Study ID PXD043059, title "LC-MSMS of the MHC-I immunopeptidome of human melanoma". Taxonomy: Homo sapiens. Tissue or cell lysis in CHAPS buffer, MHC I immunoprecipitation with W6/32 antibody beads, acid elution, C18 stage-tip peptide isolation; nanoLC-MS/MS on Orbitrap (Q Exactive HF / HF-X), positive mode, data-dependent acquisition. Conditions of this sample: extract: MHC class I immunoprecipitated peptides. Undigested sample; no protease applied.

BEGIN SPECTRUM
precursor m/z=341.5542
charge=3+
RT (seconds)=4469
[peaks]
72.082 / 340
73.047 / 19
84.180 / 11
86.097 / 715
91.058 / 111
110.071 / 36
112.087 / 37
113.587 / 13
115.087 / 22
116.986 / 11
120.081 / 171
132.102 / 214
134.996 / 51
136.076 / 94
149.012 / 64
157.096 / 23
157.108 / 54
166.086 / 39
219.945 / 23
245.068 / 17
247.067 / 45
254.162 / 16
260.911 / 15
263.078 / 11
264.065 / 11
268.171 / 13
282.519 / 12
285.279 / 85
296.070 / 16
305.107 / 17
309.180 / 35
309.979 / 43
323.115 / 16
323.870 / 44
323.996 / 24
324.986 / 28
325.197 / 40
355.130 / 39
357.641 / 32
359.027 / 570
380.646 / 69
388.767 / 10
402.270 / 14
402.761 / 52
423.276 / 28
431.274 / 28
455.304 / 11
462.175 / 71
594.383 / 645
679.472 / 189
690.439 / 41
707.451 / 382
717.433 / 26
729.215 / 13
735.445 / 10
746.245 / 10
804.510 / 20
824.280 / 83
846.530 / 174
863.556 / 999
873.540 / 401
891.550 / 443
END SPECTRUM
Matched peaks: 132.102 = y1 +L, 254.162 = b2 +RP, 325.197 = b3 +A, 594.383 = b5 +LR, 804.510 = b7 +LP, 402.761 = b7^2, 891.550 = b8 +S, 690.439 = b6-NH3, 873.540 = b8-H2O, 863.556 = a8, 86.097 = L/I immonium, 112.087 = R-NH3 immonium
What it could be:
1. RPALRLPSL 99%
PTMs: none
Chemical formula: C46H83N15O11
Calculated mass: 1021.6396 Da
Matched intensity: 53%
From protein: Alpha-L-iduronidase (IDUA, P35475)
Species: Homo sapiens
Precursor neutral mass: 1021.641 Da
Order taken from the database: R1-P2, L4-R5, L6-P7